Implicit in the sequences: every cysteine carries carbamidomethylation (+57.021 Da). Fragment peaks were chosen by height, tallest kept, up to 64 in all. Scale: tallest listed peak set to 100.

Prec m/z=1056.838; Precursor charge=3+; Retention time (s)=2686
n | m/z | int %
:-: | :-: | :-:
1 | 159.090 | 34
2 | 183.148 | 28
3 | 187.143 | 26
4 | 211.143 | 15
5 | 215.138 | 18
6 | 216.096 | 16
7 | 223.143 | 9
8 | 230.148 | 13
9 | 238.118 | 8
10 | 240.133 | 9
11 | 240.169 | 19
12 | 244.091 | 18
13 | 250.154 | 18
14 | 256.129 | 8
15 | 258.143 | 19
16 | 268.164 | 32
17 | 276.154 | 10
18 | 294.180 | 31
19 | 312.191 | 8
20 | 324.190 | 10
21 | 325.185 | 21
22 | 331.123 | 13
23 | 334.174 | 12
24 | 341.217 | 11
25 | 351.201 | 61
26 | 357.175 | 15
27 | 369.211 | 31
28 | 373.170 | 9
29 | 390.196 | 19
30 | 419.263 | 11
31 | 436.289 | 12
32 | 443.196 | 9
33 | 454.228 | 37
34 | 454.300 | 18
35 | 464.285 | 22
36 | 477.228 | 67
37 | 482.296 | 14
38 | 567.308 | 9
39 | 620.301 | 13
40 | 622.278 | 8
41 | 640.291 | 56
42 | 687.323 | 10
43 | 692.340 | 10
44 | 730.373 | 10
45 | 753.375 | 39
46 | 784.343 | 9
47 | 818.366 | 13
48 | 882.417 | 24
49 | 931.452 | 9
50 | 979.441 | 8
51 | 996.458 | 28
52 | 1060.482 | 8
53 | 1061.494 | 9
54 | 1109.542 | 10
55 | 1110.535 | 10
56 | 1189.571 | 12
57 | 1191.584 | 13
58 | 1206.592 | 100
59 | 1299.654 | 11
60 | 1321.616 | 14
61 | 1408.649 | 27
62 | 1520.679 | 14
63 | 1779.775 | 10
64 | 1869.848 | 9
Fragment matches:
1206.59  y10
477.23  y4
351.20  b4-H2O
640.29  y5
753.38  y6
454.23  PLNE internal
159.09  immonium W
268.16  b3
294.18  PLT-H2O internal
369.21  b4
996.46  y8
183.15  PL-CO internal
1408.65  y12
187.14  LT-CO internal
882.42  y7
464.29  b5-H2O
325.19  PLN internal
258.14  y2-H2O
240.17  a3
390.20  y3
244.09  NE internal
215.14  LT internal
454.30  a5
250.15  b3-H2O
216.10  NT internal
357.18  LNE internal
211.14  PL internal
1321.62  y11
482.30  b5
230.15  TK internal
331.12  QSD internal
1189.57  y10-NH3
341.22  a4
1299.65  b12
276.15  y2
730.37  PLNELY internal
1110.54  y9 iso1
1109.54  y9
567.31  PLNEL internal
373.17  y3-NH3
1869.85  y15
312.19  PLT internal
622.28  y5-H2O
Assignment: GPLTIMDVNTKEFWQSDPLNELYSNEK
Confidence in the match: 0.99
Modified residues: none
Elemental formula: C141H214N34O47S
Theoretical neutral mass: 3167.5121 Da
Explained intensity: 82%
Taxon: Flavobacterium johnsoniae

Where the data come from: The sample under study is from Flavobacterium johnsoniae UW101. Experimental condition: strain: UW101; material: soluble fraction; extract: SDS-PAGE gel bands, trypsin digest. Proteolysis was carried out with trypsin. The peptides were measured on Orbitrap Fusion Lumos.